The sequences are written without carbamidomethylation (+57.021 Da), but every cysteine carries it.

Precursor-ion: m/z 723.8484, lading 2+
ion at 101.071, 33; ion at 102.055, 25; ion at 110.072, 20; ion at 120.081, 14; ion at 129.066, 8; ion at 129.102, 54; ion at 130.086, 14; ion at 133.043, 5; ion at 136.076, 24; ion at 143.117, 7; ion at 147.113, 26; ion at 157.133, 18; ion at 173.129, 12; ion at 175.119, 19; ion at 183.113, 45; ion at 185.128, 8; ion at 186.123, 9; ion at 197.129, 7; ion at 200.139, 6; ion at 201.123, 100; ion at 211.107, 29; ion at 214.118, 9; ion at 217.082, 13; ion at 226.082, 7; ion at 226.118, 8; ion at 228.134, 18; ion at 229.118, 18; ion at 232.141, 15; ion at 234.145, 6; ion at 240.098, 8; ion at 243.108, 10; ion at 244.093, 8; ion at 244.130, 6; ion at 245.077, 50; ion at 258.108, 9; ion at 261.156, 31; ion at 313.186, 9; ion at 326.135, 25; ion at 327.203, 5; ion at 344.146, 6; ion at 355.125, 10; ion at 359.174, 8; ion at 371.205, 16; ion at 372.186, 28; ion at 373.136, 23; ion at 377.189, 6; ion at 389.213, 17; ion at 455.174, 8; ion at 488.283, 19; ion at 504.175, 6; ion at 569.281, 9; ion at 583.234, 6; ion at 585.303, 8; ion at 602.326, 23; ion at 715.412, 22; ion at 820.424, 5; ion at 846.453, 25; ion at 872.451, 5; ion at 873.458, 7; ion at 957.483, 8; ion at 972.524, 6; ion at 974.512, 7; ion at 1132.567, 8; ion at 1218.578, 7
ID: EVDEQMLNVQNK (prob. 99%)
Molecular formula: C59H99N17O23S; Calculated monoisotopic mass: 1445.6820 Da; Precursor error: +0.1 ppm; Bond coverage: 10 of 11
Marked peaks: imm(Q) at 101.071 | a1 at 102.055 | y1-H2O at 129.102 | y1-NH3 at 130.086 | y1 at 147.113 | NV-CO internal at 186.123 | LN-CO internal at 200.139 | a2 at 201.123 | b2-H2O at 211.107 | NV internal at 214.118 | DE-CO internal at 217.082 | LN internal at 228.134 | b2 at 229.118 | EQ-H2O internal at 240.098 | QN internal at 243.108 | y2-NH3 at 244.130 | DE internal at 245.077 | EQ internal at 258.108 | y2 at 261.156 | b3-H2O at 326.135 | LNV internal at 327.203 | b3 at 344.146 | DEQ-H2O internal at 355.125 | MLN internal at 359.174 | y3-H2O at 371.205 | y3-NH3 at 372.186 | DEQ internal at 373.136 | y3 at 389.213 | b4-H2O at 455.174 | y4 at 488.283 | DEQM internal at 504.175 | b5-H2O at 583.234 | y5-NH3 at 585.303 | y5 at 602.326 | y6 at 715.412 | y7 at 846.453 | y8-NH3 at 957.483 | y8 at 974.512 | y10 at 1218.578

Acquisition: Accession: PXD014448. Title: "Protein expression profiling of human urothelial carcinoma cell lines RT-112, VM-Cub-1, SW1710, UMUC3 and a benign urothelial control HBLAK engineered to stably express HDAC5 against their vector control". Organism: Homo sapiens. Sample conditions: strain: SW1710; material: cultured cells; genotype: HDAC5 overexpression (lentiviral); health: urothelial carcinoma; medium: DMEM GlutaMAX with 10% fetal calf serum. The sample was digested using trypsin. Instrument: Q Exactive, HCD.